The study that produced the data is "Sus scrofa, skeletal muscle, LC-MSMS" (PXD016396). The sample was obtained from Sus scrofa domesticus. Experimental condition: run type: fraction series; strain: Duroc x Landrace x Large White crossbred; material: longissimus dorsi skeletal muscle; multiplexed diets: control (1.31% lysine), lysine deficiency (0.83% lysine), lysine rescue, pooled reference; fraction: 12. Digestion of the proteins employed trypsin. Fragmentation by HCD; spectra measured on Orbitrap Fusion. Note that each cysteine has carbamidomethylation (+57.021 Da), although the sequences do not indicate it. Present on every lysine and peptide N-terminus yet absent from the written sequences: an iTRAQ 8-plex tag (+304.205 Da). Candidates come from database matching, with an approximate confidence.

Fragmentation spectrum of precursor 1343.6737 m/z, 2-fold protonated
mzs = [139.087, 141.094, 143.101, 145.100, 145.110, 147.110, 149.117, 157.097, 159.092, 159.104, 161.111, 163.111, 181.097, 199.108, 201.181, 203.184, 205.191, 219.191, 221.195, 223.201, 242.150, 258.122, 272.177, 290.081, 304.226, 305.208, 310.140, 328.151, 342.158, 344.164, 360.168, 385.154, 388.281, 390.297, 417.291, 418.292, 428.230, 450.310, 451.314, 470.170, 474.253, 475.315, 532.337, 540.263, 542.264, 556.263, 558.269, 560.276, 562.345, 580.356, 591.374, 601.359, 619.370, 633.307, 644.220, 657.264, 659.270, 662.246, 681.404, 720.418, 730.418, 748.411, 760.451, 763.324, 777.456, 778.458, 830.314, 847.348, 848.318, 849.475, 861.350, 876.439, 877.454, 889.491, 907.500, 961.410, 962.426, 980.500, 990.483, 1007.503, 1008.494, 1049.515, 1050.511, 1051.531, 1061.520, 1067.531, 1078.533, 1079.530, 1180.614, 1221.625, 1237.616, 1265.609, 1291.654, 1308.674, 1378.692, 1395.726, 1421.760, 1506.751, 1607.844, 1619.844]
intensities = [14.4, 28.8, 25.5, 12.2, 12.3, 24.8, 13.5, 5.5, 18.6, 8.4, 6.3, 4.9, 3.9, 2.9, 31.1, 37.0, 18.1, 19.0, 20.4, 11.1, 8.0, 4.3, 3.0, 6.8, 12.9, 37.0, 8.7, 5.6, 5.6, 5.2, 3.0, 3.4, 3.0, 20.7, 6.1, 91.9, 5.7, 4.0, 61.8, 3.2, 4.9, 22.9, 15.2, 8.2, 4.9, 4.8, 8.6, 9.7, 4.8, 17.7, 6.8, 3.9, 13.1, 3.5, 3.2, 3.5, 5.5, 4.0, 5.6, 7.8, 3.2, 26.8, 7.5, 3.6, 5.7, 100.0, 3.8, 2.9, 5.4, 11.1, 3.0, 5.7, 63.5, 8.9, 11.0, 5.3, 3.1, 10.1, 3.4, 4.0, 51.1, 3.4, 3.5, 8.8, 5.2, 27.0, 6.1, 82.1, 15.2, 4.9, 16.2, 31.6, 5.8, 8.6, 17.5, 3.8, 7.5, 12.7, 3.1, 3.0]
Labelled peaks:
- y1 +K, 451.314
- y2 +E, 580.356
- y3 +T, 681.404
- y4 +P, 778.458
- y5 +E, 907.500
- y6 +C, 1067.531
- y7 +I, 1180.614
- y8 +Q, 1308.674
- y9 +L, 1421.760
- y10 +W, 1607.844
- b1 +I, 418.292
- b2 +G, 475.315
- b3 +G, 532.337
- b4 +S, 619.370
- b5 +E, 748.411
- b6 +E, 877.454
- b7 +M, 1008.494
- b8 +A, 1079.530
- b9 +W, 1265.609
- b10 +L, 1378.692
- b11 +Q, 1506.751
- b12 +I, 1619.844
- y2-H2O, 562.345
- y4-H2O, 760.451
- y5-H2O, 889.491
- y6-H2O, 1049.515
- y6-NH3, 1050.511
- y8-NH3, 1291.654
- b4-H2O, 601.359
- b7-H2O, 990.483
- b8-H2O, 1061.520
- a1, 390.297
- a4, 591.374
- a5, 720.418
- a7, 980.500
- a8, 1051.531
- a9, 1237.616
- internal PT-H2O, 181.097
- internal PT, 199.108
- internal LQ, 242.150
- internal AW, 258.122
- internal CE, 290.081
- internal EPT-H2O, 310.140
- internal EPT, 328.151
- internal WLQ, 428.230
- imm W, 159.092
Suggested sequence: IGGSEEMAWLQICEPTEK
Reliability: high, 99%
PTMs: only the fixed ones
Molecular formula: C103[13C]14H188N28[15N]2O37S2
Calculated mass: 2685.3603 Da
Bond coverage: 17 of 17
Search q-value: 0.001